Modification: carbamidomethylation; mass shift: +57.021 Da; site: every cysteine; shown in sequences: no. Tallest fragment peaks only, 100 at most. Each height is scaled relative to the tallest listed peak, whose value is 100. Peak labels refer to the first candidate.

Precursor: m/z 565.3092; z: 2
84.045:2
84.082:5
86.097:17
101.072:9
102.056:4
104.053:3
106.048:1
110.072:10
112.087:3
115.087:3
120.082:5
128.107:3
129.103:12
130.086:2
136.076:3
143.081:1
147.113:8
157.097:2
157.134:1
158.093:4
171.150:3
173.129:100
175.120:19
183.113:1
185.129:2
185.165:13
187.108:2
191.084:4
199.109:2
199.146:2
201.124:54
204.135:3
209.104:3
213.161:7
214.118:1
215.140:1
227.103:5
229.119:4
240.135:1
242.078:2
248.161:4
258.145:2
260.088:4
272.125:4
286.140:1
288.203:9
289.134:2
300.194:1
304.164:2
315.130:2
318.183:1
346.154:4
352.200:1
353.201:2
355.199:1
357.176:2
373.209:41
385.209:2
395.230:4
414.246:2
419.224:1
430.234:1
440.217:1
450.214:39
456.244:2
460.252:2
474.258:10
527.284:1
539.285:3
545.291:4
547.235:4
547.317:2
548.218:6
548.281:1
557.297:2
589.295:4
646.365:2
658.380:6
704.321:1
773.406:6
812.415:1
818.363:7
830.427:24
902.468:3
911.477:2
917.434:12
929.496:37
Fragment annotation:
mz,ion
84.045,E-H2O immonium
84.082,K-NH3 immonium
86.097,L/I immonium
102.056,E immonium
129.103,y1-H2O
130.086,y1-NH3
147.113,y1
157.097,internal VG
157.134,internal LA-CO
171.150,internal VV-CO
173.129,a2
183.113,b2-H2O
185.129,internal LA
199.109,internal TP
199.146,internal VV
201.124,b2
227.103,internal PE
229.119,internal DL
258.145,y2-H2O
272.125,internal VGD
286.140,internal GDL
300.194,b3
355.199,y3-H2O
357.176,internal GDLA
373.209,y3
385.209,internal VGDL
456.244,y4-H2O
474.258,y4
527.284,y5-H2O
545.291,y5
658.380,y6
773.406,y7
812.415,y8-H2O
830.427,y8
929.496,y9
Putative peptide: TVVGDLATPEK, 0.99
Calculated monoisotopic mass: 1128.6027 Da; Error: +1.1 ppm; Matched intensity: 61%; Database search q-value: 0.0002; Protein match: Oxidoreductase (SRIMR7_11770, A0ABY3YYB3); Organism: Streptomyces rimosus; Measured neutral mass: 1128.604 Da

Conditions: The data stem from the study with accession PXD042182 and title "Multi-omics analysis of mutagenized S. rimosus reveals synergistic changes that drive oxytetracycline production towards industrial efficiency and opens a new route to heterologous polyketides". The sample was obtained from Streptomyces rimosus subsp. rimosus. Sample conditions: material: cells. Protein digestion was performed with trypsin. The experiment used Q Exactive HF as its mass spectrometer. Charge deconvolution was applied to those fragments whose charge was readable.